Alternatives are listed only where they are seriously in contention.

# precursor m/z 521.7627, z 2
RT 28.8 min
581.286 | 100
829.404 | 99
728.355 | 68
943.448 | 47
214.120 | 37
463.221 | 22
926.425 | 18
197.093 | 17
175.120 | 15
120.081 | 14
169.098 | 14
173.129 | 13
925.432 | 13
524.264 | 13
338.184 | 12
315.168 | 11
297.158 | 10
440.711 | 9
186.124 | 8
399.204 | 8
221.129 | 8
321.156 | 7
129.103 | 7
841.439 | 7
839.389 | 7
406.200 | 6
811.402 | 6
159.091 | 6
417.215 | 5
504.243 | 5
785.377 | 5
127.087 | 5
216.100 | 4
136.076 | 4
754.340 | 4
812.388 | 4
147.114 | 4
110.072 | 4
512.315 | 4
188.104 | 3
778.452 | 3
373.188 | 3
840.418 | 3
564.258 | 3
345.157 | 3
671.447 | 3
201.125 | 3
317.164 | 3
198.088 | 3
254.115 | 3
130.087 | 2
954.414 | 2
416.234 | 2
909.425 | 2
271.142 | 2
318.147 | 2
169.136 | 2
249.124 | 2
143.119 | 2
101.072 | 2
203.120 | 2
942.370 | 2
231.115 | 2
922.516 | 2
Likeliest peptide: VNTFGWYR - very strong, 99%
Modified residues: none
Chemical formula: C50H67N13O12
Theoretical neutral mass: 1041.5032 Da
Matched intensity: 77%
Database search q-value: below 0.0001
Order taken from the database: none
Peak identities: 581.29 [y4], 829.40 [y6], 728.36 [y5], 943.45 [y7], 214.12 [b2], 463.22 [y7-H2O(2+)], 926.43 [y7-NH3], 197.09 [b2-NH3], 175.12 [y1], 120.08 [imm(F)], 925.43 [y7-H2O], 524.26 [y3], 338.18 [y2], 315.17 [b3], 297.16 [b3-H2O], 186.12 [a2], 221.13 [int. TF-CO], 321.16 [y2-NH3], 406.20 [y6-H2O(2+)], 159.09 [imm(W)], 216.10 [int. NT], 136.08 [imm(Y)], 188.10 [int. NT-CO], 564.26 [y4-NH3], 198.09 [int. NT-H2O], 249.12 [int. TF], 231.12 [int. TF-H2O]

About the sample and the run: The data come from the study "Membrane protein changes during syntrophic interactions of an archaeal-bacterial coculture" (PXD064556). The study covers Nitratidesulfovibrio vulgaris str. Hildenborough and Methanococcus maripaludis S2. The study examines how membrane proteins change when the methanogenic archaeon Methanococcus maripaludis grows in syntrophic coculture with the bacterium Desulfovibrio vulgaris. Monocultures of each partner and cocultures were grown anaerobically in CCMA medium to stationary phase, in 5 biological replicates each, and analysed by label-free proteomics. The sample: material: whole cells; medium: CCMA medium, anaerobic, 37 °C; time: stationary phase. The peptides result from digestion with trypsin. The instrument was Orbitrap Exploris 480, and the fragmentation method was HCD.